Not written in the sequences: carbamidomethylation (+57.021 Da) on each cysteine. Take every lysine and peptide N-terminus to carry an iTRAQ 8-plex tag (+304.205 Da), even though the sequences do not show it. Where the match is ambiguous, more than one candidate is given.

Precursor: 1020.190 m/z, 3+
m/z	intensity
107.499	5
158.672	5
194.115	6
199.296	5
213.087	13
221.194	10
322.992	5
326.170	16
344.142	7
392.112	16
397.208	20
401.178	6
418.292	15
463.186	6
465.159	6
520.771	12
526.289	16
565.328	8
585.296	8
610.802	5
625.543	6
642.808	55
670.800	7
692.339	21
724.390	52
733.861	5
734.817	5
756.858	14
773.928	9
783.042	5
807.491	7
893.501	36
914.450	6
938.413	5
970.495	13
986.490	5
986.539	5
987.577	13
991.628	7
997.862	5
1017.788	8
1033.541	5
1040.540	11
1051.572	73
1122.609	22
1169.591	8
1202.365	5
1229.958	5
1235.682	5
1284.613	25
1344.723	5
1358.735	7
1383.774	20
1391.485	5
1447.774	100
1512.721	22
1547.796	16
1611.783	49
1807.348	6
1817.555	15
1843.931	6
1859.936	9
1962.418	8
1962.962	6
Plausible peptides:
- IM[Oxidation]NTIM[Oxidation]EDVEVPDIAPM[Oxidation]DKAVA (fairly high, 85%)
- IM[Oxidation]NTIM[Oxidation]EDVEVPDIAP[Oxidation]MDKAVA (very low, 10%)
Positional isomers that this scan does not fully resolve.
Formula: C117[13C]14H220N30[15N]2O44S3; Share of listed intensity explained: 63%; Bonds covered: 12 of 21; Order taken from the database: N3-I5, V9-E10, P12-D13, P16-M17, D18-A22
Matched peaks, taking the likeliest candidate: y5 807.491, y7 1051.572, y7++ 526.289, y8 1122.609, y9 1235.682, y11 1447.774, y11++ 724.390, y12++ 773.928, b1 418.292, b2 565.328, b5 893.501, b6 1040.540, b7 1169.591, b8 1284.613, b10 1512.721, b11 1611.783, y7-CH4SO 987.577, y11-CH4SO 1383.774, b11-CH4SO 1547.796, int(PD) 213.087, int(EVP) 326.170, int(EDV) 344.142, int(M[Oxidation]ED) 392.112, int(PDIA) 397.208

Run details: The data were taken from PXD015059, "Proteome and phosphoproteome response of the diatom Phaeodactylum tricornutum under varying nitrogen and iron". The sample under study is from Phaeodactylum tricornutum. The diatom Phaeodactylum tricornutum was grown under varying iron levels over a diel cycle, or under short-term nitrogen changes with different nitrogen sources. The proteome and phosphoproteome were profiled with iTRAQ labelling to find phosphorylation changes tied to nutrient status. Conditions of this sample: material: cells; fraction: fraction 2. The mass spectrometer was LTQ Orbitrap Velos.